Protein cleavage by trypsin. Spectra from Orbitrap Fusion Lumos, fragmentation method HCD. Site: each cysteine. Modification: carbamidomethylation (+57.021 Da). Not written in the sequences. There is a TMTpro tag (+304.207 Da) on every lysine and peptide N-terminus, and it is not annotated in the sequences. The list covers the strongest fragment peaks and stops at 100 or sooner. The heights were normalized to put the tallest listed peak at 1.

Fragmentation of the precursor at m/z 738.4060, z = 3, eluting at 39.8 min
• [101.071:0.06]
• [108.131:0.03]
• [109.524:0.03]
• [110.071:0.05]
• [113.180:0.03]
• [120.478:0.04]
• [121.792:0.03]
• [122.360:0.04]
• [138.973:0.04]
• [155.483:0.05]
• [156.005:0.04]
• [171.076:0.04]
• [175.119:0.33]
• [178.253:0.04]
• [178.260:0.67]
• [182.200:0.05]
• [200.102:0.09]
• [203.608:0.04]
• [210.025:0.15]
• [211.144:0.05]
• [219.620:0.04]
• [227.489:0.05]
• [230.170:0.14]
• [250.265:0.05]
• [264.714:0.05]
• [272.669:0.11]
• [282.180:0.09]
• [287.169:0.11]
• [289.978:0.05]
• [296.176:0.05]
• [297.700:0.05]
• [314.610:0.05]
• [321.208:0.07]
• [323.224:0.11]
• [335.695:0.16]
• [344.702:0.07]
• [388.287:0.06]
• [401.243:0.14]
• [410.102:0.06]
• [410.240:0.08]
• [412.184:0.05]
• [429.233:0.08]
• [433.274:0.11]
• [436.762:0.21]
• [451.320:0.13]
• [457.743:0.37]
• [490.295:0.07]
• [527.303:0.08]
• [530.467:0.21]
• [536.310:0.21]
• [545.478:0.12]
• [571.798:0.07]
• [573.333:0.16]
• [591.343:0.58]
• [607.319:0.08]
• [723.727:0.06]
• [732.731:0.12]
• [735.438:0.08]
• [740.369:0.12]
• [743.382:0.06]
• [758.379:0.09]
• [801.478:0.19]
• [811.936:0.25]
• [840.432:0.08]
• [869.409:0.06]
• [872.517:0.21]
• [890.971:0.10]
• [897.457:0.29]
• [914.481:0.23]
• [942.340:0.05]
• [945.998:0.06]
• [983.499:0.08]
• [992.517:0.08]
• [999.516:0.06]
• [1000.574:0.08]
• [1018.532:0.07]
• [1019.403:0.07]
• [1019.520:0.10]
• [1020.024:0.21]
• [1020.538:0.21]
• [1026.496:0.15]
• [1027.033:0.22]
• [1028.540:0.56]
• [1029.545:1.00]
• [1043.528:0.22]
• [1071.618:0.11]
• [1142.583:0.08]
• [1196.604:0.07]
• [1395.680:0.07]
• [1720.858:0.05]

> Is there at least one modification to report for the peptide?
No modifications to list.

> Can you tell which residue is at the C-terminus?
R (arginine).

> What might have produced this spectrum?
QGTPLAQAVEGPSENVRR
Probability: 0.99

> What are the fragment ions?
101.071	Q immonium
175.119	y1
272.669	y4^2
282.180	internal PLA
410.240	internal PLAQ
429.233	y7^2
433.274	b1
457.743	y8^2
490.295	b2
527.303	y4-NH3
571.798	y10^2
573.333	b3-H2O
591.343	b3
607.319	y11^2
732.731	parent-NH3^3
743.382	y6-NH3
801.478	b5
811.936	y15^2
840.432	y7-NH3
872.517	b6
890.971	y17^2
897.457	y8-NH3
914.481	y8
1000.574	b7
1026.496	y9-NH3
1043.528	y9
1071.618	b8
1142.583	y10
1196.604	y11-NH3

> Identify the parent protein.
Cytochrome b-c1 complex subunit 1, mitochondrial (Uqcrc1, Q9CZ13), residues 193 to 210.

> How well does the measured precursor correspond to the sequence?
The expected m/z is 738.4034, making the error +3.5 ppm.